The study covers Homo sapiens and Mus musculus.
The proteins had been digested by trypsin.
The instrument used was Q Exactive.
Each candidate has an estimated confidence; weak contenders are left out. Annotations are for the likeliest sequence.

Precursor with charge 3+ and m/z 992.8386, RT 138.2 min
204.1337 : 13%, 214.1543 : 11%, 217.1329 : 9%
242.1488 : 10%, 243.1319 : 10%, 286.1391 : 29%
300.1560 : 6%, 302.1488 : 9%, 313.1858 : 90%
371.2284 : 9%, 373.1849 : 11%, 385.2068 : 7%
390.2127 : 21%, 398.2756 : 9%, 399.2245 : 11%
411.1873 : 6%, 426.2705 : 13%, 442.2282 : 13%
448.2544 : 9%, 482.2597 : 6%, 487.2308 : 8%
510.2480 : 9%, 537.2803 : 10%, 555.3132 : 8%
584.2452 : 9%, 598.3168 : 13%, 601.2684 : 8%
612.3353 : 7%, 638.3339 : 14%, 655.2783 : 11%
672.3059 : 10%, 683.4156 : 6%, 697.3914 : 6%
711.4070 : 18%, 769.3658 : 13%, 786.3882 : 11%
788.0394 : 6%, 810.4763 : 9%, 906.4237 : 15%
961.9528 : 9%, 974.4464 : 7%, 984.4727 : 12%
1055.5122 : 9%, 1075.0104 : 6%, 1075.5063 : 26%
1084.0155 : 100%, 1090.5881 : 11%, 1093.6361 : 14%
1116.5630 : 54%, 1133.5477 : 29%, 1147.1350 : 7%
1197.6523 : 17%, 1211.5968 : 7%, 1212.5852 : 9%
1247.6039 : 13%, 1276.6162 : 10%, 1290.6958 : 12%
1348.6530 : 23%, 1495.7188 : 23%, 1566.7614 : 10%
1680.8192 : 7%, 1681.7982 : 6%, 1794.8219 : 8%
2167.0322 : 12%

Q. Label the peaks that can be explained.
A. y2 at 204.1337, y3 at 390.2127, y4 at 537.2803, y5 at 638.3339, y6 at 769.3658, y7 at 906.4237, y9 at 1116.5630, y10 at 1247.6039, y11 at 1348.6530, y12 at 1495.7188, y13 at 1566.7614, y17++ at 961.9528, y19 at 2167.0322, y19++ at 1084.0155, y20++ at 1133.5477, y22++ at 1211.5968, b3 at 313.1858, b4 at 426.2705, b5 at 555.3132, b6 at 612.3353, b7 at 711.4070, b8 at 810.4763, y3-NH3 at 373.1849, y19-H2O++ at 1075.0104, y19-NH3++ at 1075.5063, a4 at 398.2756, int(QI-CO) at 214.1543, int(QI) at 242.1488, int(IE) at 243.1319, int(EGV) at 286.1391, int(IEG) at 300.1560, int(PFG) at 302.1488, int(EGVV) at 385.2068, int(IEGV) at 399.2245, int(AQIE) at 442.2282, int(PFGAN) at 487.2308, int(PFGANN) at 601.2684

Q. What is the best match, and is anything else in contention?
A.
1. LAQIEGVVPFGANNAFTMPLHMTFWGK (99%)

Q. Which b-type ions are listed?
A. b3, b4, b5, b6, b7 and b8.

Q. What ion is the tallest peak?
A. The annotation at m/z 1084.0155 is y19++, which stands for the last 19 residues (PFGANNAFTMPLHMTFWGK), charge 2+.

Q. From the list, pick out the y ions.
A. y2, y3, y4, y5, y6, y7, y9, y10, y11, y12, y13, y17, y19, y20 and y22.

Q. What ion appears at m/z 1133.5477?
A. m/z 1133.5477 is assigned as y20++, that is, the last 20 residues (VPFGANNAFTMPLHMTFWGK), charge 2+.